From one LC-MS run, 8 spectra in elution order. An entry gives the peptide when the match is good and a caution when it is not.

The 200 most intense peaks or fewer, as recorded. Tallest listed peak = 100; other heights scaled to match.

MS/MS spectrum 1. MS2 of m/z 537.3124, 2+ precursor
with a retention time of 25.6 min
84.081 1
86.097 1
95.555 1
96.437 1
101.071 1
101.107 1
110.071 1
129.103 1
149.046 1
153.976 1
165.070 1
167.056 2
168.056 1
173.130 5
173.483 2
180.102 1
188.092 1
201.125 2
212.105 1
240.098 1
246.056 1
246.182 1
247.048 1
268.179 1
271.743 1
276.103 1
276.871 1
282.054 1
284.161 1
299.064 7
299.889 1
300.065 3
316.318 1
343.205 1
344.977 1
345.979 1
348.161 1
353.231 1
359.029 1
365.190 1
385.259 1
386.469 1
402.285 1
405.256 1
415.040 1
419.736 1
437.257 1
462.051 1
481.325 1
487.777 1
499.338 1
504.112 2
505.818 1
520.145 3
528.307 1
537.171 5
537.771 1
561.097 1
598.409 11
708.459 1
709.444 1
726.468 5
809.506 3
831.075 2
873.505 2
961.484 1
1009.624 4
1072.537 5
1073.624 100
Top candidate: SLM(+15.99)QPVRKV
Conf.: probable, 90%
Alternatives: none
Molecular formula: C46H84N14O13S | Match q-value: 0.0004 | Taxon: Homo sapiens | Residues whose order the peaks leave open: S1-L2, P5-V6, K8-V9
Peak identities:
84.081	Imm-K-NH3
86.097	Imm-L/I
101.071	Imm-Q
101.107	Imm-K
173.130	a2
201.125	b2
246.182	y2
284.161	b3-CH4SO
348.161	b3
385.259	y3-NH3
402.285	y3
405.256	y7-CH4SO^2+
437.257	y7^2+
528.307	prec-H2O^2+
598.409	y5
709.444	y6-NH3
726.468	y6
809.506	y7-CH4SO
873.505	y7
1073.624	prec

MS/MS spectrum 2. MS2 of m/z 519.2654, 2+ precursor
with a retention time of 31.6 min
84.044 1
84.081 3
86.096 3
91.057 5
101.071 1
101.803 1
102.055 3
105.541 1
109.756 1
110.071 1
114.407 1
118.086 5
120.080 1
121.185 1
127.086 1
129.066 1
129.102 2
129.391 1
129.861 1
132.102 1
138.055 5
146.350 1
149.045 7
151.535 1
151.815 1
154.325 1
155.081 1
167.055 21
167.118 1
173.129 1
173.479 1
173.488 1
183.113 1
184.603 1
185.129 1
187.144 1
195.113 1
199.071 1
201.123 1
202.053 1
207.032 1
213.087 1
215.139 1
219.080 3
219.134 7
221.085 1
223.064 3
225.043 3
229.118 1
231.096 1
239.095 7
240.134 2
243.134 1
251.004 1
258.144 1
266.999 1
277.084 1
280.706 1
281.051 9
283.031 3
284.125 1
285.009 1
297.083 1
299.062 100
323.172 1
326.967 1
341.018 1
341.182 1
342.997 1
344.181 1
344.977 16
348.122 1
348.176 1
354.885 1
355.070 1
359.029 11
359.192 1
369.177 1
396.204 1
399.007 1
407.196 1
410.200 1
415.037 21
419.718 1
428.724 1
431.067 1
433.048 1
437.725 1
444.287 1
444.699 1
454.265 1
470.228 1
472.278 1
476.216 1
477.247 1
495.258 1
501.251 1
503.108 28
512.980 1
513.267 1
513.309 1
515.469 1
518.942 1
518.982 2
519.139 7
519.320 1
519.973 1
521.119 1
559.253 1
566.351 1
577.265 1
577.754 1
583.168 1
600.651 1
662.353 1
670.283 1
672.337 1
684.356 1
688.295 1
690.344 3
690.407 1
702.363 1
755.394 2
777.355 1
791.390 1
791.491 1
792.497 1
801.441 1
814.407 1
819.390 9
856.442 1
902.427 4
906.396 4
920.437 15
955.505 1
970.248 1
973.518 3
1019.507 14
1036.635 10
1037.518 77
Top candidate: SLGTLAM(+15.99)ETV
Conf.: favoured, 80%
Alternatives: AAVTM(+15.99)SLETV, outside chance, 10%
More than one peptide fits the precursor and some of the fragments.
Peak identities for the first candidate:
84.044	Imm-E-H2O
86.096	Imm-L/I
102.055	Imm-E
118.086	y1
173.129	a2
183.113	b2-H2O
201.123	b2
219.134	y2
240.134	b3-H2O
258.144	b3
341.182	b4-H2O
348.176	y3
359.192	b4
454.265	b5-H2O
472.278	b5
662.353	a7
672.337	b7-H2O
690.344	b7
755.394	b8-CH4SO
819.390	b8
856.442	b9-CH4SO
902.427	b9-H2O
920.437	b9
1037.518	prec

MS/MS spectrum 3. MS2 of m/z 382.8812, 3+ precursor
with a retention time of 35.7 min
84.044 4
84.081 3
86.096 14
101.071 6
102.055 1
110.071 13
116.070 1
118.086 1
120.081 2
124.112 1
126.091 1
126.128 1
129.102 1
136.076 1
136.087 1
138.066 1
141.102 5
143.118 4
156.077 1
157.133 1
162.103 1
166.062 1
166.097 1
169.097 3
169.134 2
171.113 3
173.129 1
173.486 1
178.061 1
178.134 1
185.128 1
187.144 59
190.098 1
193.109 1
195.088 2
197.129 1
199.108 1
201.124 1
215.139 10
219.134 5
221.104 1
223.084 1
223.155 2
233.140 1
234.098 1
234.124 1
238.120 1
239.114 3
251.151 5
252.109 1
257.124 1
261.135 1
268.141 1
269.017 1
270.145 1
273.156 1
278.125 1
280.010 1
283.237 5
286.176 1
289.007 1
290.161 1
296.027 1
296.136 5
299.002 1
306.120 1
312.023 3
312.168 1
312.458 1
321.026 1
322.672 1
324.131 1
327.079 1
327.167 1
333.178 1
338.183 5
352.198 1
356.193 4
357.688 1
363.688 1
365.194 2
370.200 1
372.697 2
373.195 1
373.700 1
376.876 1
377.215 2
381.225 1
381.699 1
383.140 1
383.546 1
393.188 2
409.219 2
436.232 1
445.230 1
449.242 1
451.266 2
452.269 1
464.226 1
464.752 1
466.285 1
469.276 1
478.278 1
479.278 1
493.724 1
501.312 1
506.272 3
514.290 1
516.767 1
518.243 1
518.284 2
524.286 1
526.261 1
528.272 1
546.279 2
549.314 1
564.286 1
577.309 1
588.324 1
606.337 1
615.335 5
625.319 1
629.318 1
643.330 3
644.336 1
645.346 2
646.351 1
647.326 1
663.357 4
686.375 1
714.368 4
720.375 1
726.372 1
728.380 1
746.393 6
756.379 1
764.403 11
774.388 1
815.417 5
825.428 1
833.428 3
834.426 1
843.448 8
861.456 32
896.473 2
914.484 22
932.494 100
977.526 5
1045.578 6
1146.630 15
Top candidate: TIAPTGHLHTV
Conf.: secure, 99%
Alternatives: none
Molecular formula: C51H83N15O15 | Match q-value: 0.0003 | Taxon: Homo sapiens | Residues whose order the peaks leave open: none
Peak identities:
86.096	Imm-L/I
110.071	Imm-H
118.086	y1
141.102	int. AP-CO
157.133	int. IA-CO
169.097	int. AP
171.113	int. PT-CO
185.128	int. IA
187.144	a2
195.088	int. GH
197.129	b2-H2O
199.108	int. PT
201.124	y2-H2O
215.139	b2
219.134	y2
221.104	int. HT-H2O
223.155	int. HL-CO
239.114	int. HT
251.151	int. HL
270.145	int. APT
278.125	int. TGH-H2O
286.176	b3
296.136	int. TGH
327.167	int. APTG
338.183	y3-H2O
352.198	int. LHT
356.193	y3
376.876	prec-H2O^3+
393.188	int. PTGH
409.219	int. TGHL
445.230	int. GHLH
451.266	y4-H2O
452.269	y4-H2O iso1
464.752	b9^2+
469.276	y4
506.272	b10-H2O^2+
514.290	y10-H2O^2+
588.324	y5-H2O
606.337	y5
643.330	int. PTGHLH
644.336	int. PTGHLH iso1
645.346	y6-H2O
646.351	y6-H2O iso1
663.357	y6
746.393	y7-H2O
764.403	y7
843.448	y8-H2O
861.456	y8
914.484	y9-H2O
932.494	y9
1045.578	y10
1146.630	prec

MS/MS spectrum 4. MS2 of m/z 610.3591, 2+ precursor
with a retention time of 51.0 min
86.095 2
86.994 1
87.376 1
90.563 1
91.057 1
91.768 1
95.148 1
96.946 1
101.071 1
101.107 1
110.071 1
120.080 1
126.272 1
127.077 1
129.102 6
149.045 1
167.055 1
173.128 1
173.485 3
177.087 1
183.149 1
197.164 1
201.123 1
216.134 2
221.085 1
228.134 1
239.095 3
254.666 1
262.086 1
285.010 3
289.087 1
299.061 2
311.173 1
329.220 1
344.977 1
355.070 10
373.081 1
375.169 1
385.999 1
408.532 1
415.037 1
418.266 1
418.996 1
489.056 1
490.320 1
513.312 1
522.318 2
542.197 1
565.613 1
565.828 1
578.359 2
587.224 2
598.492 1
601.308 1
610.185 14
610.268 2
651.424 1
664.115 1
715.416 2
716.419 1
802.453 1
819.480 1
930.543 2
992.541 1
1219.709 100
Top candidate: KVM(+15.99)NLISKLSA
Conf.: probable, 90%
Alternatives: none
Molecular formula: C53H98N14O16S | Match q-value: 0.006 | Residues whose order the peaks leave open: K1-V2, M3-I6
Peak identities:
86.095	Imm-L/I
101.107	a1
177.087	y2
418.266	y4
513.312	b9-H2O^2+
522.318	b9^2+
565.828	b10^2+
578.359	prec-CH4SO^2+
715.416	b6
716.419	b6 iso1
802.453	b7
930.543	b8
992.541	y9
1219.709	prec

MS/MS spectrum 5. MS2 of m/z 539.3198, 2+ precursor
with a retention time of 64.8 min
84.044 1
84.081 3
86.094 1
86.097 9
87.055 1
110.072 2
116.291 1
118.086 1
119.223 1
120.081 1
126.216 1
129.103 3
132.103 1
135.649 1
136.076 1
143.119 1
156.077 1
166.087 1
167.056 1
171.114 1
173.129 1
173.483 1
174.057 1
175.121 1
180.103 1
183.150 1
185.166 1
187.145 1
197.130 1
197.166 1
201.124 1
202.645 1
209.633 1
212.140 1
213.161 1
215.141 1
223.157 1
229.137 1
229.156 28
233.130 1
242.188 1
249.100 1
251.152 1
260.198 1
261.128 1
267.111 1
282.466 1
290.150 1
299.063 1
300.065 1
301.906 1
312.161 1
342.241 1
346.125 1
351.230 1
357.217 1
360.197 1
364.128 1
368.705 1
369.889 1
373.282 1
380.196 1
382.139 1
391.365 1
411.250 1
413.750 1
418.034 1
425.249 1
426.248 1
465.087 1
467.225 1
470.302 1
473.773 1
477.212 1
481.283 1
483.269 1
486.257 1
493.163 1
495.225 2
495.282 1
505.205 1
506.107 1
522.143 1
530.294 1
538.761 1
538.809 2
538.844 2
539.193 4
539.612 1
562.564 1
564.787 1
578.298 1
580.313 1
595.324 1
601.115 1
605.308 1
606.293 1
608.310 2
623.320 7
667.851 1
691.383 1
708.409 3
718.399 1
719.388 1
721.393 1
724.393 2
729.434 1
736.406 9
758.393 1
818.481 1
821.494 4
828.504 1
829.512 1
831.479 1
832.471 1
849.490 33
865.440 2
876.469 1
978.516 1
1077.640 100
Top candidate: KLDEHIIPL
Conf.: probable, 90%
Alternatives: none
Molecular formula: C50H84N12O14 | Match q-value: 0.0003 | Taxon: Homo sapiens | Residues whose order the peaks leave open: K1-L2
Peak identities:
84.044	Imm-E-H2O
84.081	Imm-K-NH3
86.097	Imm-L/I
110.072	Imm-H
132.103	y1
223.157	int. HI-CO
229.156	y2
242.188	b2
249.100	int. EH-H2O
251.152	int. HI
267.111	int. EH
312.161	b5^2+
342.241	y3
357.217	b3
360.197	b6-NH3^2+
364.128	int. DEH-H2O
368.705	b6^2+
380.196	int. EHI
382.139	int. DEH
425.249	b7^2+
473.773	b8^2+
486.257	b4
495.225	int. LDEH
595.324	a5
605.308	b5-H2O
606.293	b5-NH3
623.320	b5
708.409	a6
718.399	b6-H2O
736.406	b6
821.494	a7
831.479	b7-H2O
832.471	b7-NH3
849.490	b7
1077.640	prec

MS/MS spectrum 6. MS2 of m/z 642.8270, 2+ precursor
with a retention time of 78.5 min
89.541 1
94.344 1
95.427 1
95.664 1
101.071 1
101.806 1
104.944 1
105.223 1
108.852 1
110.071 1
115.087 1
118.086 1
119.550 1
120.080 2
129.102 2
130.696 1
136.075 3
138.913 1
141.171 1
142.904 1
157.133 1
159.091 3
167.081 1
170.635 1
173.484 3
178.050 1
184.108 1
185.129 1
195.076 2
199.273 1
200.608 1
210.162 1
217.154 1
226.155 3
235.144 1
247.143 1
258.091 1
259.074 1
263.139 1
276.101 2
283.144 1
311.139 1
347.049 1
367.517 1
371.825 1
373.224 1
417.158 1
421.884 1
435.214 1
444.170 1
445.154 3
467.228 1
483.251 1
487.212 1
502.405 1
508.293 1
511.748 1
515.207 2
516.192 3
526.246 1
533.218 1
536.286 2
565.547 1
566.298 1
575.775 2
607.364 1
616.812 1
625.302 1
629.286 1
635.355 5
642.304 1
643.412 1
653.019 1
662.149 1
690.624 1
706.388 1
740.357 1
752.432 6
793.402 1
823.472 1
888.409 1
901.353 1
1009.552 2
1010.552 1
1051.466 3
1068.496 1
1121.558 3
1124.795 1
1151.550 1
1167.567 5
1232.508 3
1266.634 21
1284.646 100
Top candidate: QM(+15.99)WAPKFYVV
Conf.: probable, 90%
Alternatives: none
Molecular formula: C63H89N13O14S | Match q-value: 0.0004 | Taxon: Homo sapiens | Residues whose order the peaks leave open: Q1-M2, P5-Y8
Peak identities:
101.071	a1
118.086	y1
120.080	Imm-F
136.075	Imm-Y
159.091	Imm-W
217.154	y2
258.091	b2-H2O
259.074	b2-NH3
276.101	b2
373.224	int. PKF
444.170	b3-H2O
445.154	b3-NH3
515.207	b4-H2O
516.192	b4-NH3
533.218	b4
536.286	int. PKFY
575.775	b9-NH3^2+
635.355	int. PKFYV
740.357	b6-H2O
752.432	y6
823.472	y7
888.409	b7-NH3
1009.552	y8
1010.552	y8 iso1
1051.466	b8-NH3
1068.496	b8
1167.567	b9
1284.646	prec

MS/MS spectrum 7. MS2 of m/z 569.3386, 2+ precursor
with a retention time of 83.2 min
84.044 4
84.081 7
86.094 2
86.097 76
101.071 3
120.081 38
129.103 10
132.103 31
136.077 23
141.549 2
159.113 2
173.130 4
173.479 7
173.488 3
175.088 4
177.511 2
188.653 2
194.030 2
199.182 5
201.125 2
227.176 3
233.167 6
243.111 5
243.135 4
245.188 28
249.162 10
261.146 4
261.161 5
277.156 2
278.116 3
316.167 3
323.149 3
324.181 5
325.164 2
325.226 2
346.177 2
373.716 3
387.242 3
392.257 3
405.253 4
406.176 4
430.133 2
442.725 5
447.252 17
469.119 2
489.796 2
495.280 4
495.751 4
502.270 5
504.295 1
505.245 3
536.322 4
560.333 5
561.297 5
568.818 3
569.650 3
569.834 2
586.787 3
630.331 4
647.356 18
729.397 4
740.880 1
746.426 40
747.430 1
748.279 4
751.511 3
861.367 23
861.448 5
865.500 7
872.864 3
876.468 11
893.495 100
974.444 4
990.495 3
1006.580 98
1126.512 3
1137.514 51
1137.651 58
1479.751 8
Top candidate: KIYNQVFLL
Conf.: secure, 99%
Alternatives: none
Molecular formula: C56H88N12O13 | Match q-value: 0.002 | Taxon: Homo sapiens | Residues whose order the peaks leave open: K1-Y3, N4-Q5
Peak identities:
84.044	Imm-Q-NH3
84.081	Imm-K-NH3
86.097	Imm-L/I
101.071	Imm-Q
120.081	Imm-F
132.103	y1
136.077	Imm-Y
227.176	y2-H2O
233.167	int. FL-CO
243.111	int. NQ
245.188	y2
249.162	int. IY-CO
261.161	int. FL
277.156	int. IY
278.116	int. YN
324.181	b5^2+
373.716	b6^2+
387.242	b3-H2O
392.257	y3
405.253	b3
406.176	int. YNQ
447.252	b7^2+
495.280	b8-NH3^2+
502.270	b4-NH3
505.245	int. YNQV
560.333	prec-H2O^2+
630.331	b5-NH3
647.356	b5
729.397	b6-NH3
746.426	b6
747.430	b6 iso1
865.500	a7
876.468	b7-NH3
893.495	b7
1006.580	b8

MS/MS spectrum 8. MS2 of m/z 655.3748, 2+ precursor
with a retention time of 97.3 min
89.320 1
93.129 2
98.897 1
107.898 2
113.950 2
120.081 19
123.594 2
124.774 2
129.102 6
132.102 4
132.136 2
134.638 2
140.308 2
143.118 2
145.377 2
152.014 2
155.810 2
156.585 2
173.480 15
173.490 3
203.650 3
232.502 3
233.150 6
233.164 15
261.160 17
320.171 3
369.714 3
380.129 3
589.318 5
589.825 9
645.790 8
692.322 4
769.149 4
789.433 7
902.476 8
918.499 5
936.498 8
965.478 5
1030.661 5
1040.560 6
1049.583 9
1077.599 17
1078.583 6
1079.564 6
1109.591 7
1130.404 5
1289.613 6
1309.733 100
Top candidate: FLLFEGEKITI
Conf.: secure, 99%
Alternatives: none
Molecular formula: C64H100N12O17 | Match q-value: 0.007 | Residues whose order the peaks leave open: F1-L2, E5-I9
Peak identities:
120.081	Imm-F
132.102	y1
233.150	y2
233.164	a2
261.160	b2
589.825	b10^2+
789.433	y7
918.499	y8-H2O
936.498	y8
1049.583	y9
1077.599	b9
1309.733	prec

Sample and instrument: Sample: Homo sapiens. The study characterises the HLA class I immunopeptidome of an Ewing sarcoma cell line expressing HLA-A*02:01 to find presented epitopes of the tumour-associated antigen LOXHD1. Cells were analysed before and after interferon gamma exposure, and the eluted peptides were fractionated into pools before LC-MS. Recorded for this sample: run type: fraction series; strain: SK-N-MC expressing HLA-A*02:01; material: cells; health: Ewing sarcoma; treatment: untreated; extract: HLA class I peptides (bb7.2 immunoprecipitation); fraction: 5. No digest: the peptides were measured without adding a protease. The experiment used Orbitrap Fusion as its mass spectrometer.